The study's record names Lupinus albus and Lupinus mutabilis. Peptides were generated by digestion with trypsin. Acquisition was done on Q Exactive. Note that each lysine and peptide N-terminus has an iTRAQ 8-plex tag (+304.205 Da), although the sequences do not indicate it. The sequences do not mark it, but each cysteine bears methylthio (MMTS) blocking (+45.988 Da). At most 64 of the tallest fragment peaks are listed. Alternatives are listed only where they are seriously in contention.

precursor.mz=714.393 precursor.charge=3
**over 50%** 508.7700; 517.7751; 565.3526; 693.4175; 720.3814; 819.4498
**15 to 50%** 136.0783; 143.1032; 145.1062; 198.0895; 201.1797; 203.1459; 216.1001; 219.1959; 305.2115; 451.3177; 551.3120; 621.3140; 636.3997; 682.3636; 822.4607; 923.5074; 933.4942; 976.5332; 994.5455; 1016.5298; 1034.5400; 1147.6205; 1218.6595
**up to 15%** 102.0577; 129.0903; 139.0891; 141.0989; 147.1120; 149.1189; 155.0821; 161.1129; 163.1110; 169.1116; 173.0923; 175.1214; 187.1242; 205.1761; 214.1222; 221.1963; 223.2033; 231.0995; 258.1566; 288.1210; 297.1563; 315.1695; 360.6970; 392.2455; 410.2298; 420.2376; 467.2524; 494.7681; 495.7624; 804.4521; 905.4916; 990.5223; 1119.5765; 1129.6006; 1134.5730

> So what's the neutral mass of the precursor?
Taking the proton mass 1.00728 off the m/z and then multiplying by 3 gives 2140.157 Da.

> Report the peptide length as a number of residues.
A total of 16 residues.

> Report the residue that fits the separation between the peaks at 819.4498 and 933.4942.
gap=114.0444; residue=asparagine (N); residue mass=114.0429

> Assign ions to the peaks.
451.3177 -> y1 +K; 636.3997 -> y3 +AN; 693.4175 -> y4 +G; 822.4607 -> y5 +E; 923.5074 -> y6 +T; 994.5455 -> y7 +A; 392.2455 -> b1 +S; 621.3140 -> b4 +GN[Deamidated]G; 720.3814 -> b5 +V; 819.4498 -> b6 +V; 933.4942 -> b7 +N; 1034.5400 -> b8 +T; 1147.6205 -> b9 +L; 1218.6595 -> b10 +A; 804.4521 -> y5-H2O; 905.4916 -> y6-H2O; 976.5332 -> y7-H2O; 1016.5298 -> b8-H2O; 155.0821 -> AT-H2O internal; 173.0923 -> AT internal; 231.0995 -> TE internal; 288.1210 -> TEG internal; 305.2115 -> intact tag

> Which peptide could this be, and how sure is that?
* SGN[Deamidated]GVVNTLATEGANK (strong, 95%)

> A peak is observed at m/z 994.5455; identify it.
m/z 994.5455 is assigned as y7, that is, the last 7 residues (ATEGANK), charge 1+.

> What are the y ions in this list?
y1, y3, y4, y5, y6 and y7.

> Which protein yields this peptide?
Putative fasciclin-like arabinogalactan protein (Lalb_Chr10g0107641, A0A6A4PYJ6, Lupinus albus), residues 269 to 284; the same sequence is also encoded elsewhere (other genes: 1).